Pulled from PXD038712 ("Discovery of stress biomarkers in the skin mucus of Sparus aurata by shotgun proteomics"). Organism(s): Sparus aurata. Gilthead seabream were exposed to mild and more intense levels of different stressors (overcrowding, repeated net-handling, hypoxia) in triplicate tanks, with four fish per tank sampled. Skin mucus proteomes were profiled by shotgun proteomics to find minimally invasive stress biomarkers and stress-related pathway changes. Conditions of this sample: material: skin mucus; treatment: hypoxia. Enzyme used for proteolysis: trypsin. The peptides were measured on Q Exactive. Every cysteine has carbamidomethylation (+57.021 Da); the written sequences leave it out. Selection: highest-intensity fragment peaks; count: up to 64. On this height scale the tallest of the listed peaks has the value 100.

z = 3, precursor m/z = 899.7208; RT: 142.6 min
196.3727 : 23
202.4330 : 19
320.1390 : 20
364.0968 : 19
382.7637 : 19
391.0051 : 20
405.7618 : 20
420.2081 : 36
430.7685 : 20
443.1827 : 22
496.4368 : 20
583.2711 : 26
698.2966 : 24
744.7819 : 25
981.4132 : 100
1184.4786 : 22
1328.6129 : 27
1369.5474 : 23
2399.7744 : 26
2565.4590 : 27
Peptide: EPPAFGPMCDLLWSDPGEDYGSEK
Conf.: 60%
Measured neutral mass: 2696.141 Da
Fragment ions:
* 420.2081 = y4
* 583.2711 = y5
* 698.2966 = y6
* 981.4132 = y9
* 1369.5474 = y12